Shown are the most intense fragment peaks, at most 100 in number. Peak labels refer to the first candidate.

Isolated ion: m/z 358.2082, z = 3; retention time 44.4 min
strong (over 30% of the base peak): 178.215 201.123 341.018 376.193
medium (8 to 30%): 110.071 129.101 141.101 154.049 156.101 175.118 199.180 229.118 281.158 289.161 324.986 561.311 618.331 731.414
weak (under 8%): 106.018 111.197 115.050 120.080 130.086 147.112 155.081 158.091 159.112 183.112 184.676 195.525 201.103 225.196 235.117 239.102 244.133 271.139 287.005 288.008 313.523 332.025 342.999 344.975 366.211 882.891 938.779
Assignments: 175.118 is y1 +R | 289.161 is y3 +GG | 376.193 is y4 +S | 618.331 is y5 +K[GG] | 731.414 is y6 +L | 366.211 is y6++ | 229.118 is b2 +DI | 158.091 is y1-NH3 | 201.123 is a2
Likeliest peptide: DILLK[GG]SGGR (99%)
Calculated mass: 1071.6037 Da
Error: -0.8 ppm
Explained intensity: 39%
Backbone bonds with an ion: 6 of 8
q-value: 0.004
Protein's organism: Homo sapiens
Measured neutral mass: 1071.603 Da
Order not shown by the fragments: D1-I2

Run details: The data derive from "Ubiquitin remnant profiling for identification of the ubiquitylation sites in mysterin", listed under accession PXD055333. Organism: Homo sapiens. Recorded for this sample: strain: HEK293T; material: cells; genotype: mysterin RING finger mutant (H4014N) overexpression; extract: K-ε-GG ubiquitin remnant peptide enrichment. Proteins were subjected to digestion with trypsin. Fragmentation by HCD; spectra measured on Orbitrap Fusion Lumos.